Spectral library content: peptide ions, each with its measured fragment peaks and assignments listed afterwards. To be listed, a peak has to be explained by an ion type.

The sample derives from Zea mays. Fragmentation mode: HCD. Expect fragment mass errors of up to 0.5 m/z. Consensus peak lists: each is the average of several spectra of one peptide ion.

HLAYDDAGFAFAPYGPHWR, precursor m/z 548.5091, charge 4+
136.14 19 Y immonium
175.13 7 y1
223.23 10 a2
233.20 18 b2-H2O
251.21 19 b2
304.25 10 b3-H2O
361.30 8 y2
408.46 12 y6^2
457.02 100 y7^2
485.33 8 b4
492.43 26 y8^2
595.41 18 y4
600.38 10 b5
652.47 50 y5
653.43 15 y5 iso1
715.40 37 b6
716.41 11 b6 iso1
786.42 7 b7
815.46 40 y6
816.48 14 y6 iso1
825.48 10 b8-H2O
843.45 45 b8
844.46 18 b8 iso1
912.55 70 y7
913.57 25 y7 iso1
983.57 14 y8
990.48 8 b9
Conf.: 99%

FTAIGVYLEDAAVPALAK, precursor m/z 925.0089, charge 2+
136.08 17 Y immonium
147.14 7 y1
221.22 6 a2
249.19 11 b2
302.22 37 b3-H2O
313.28 5 y3-H2O
405.33 11 a4
482.35 4 y5-NH3
499.43 100 y5
598.48 11 y6
669.55 8 y7
855.63 12 y9
856.63 5 y9 iso1
984.65 16 y10
985.66 7 y10 iso1
1097.75 13 y11
1098.71 8 y11 iso1
1260.77 21 y12
1261.77 13 y12 iso1
1416.90 12 y14
1417.86 10 y14 iso1
Conf.: 99%

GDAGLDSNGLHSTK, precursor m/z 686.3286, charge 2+
129.10 17 y1-H2O
147.15 18 y1
172.99 16 b2
244.13 21 b3
301.01 27 b4
335.12 31 y3
386.15 20 a5
414.07 21 b5
454.17 19 y4-H2O
472.12 33 y4
564.81 32 y11^2
568.23 13 y5-NH3
600.42 37 y12^2
624.32 14 y6-H2O
642.38 27 y6
677.37 45 precursor-H2O^2
756.35 23 y7
843.39 39 y8
844.36 15 y8 iso1
940.42 13 y9-H2O
958.38 100 y9
959.40 38 y9 iso1
1071.46 17 y10
1128.45 19 y11
Conf.: 99%

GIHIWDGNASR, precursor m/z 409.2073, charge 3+
143.19 39 a2
157.19 18 y1-H2O
159.18 56 W immonium
175.23 57 y1
245.20 18 y2-NH3
262.21 61 y2
290.28 60 b3-H2O
308.27 100 b3
315.29 10 y3-H2O
333.28 65 y3
393.29 12 a4
421.31 24 b4
447.32 31 y4
504.34 31 y5
602.37 19 y6-NH3
619.34 11 y6
Conf.: 99%

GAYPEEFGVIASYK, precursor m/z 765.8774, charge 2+
120.19 17 F immonium
129.10 19 b2 or y1-H2O
136.15 100 Y immonium
147.10 13 y1
292.06 7 b3
310.17 10 y2
397.17 14 y3
468.21 17 y4
581.29 14 y5
611.30 10 y11-H2O^2
620.45 64 y11^2
680.38 6 y6
701.67 9 y12^2
737.41 20 y7
738.32 7 y7 iso1
884.49 23 y8
885.42 9 y8 iso1
1013.49 28 y9
1014.48 12 y9 iso1
1142.50 18 y10
1143.53 8 y10 iso1
1239.55 36 y11
1240.63 19 y11 iso1
Conf.: 99%